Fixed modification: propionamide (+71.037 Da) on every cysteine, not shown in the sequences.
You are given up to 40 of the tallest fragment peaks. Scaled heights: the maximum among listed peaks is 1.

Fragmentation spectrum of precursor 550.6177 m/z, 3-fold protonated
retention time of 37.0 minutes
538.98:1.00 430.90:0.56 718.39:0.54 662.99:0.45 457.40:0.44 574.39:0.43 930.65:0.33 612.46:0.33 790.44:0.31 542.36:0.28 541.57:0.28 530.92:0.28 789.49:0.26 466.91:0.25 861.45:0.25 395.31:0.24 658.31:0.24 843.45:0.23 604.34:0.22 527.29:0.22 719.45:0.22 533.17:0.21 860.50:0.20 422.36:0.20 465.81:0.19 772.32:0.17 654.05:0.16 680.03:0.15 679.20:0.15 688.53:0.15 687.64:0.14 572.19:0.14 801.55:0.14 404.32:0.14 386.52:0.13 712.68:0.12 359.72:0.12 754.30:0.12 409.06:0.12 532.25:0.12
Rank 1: EPVTYTVAANDTLQK (high, 99%)
Modifications: none | Calculated monoisotopic mass: 1648.8308 Da | Precursor error: +0.3 ppm | Intensity explained: 46% | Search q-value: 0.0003 | Neutral mass: 1648.831 Da
Assigned peaks: y5 at 604.34, y6 +N at 718.39, y6++ at 359.72, y7 +A at 789.49, y7++ at 395.31, y8 +A at 860.50, y8++ at 430.90, y10++ +TV at 530.92, y11++ +Y at 612.46, y12++ +T at 662.99, y13++ +V at 712.68, b7 at 790.44, b8 +A at 861.45, b9++ +A at 466.91, b13++ at 688.53, b8-H2O or y8-NH3 at 843.45, y6 13C at 719.45

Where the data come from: Experimental condition: run type: fraction series; organism: Methanosaeta and Candidatus Velamenicoccus archaeovorus (enrichment culture); material: cells; medium: methanogenic medium with limonene as carbon source; fraction: gel slice 10. Peptides were generated by digestion with trypsin. Acquired on LTQ Orbitrap Velos with CID. Expect fragment mass errors of up to 0.5 m/z.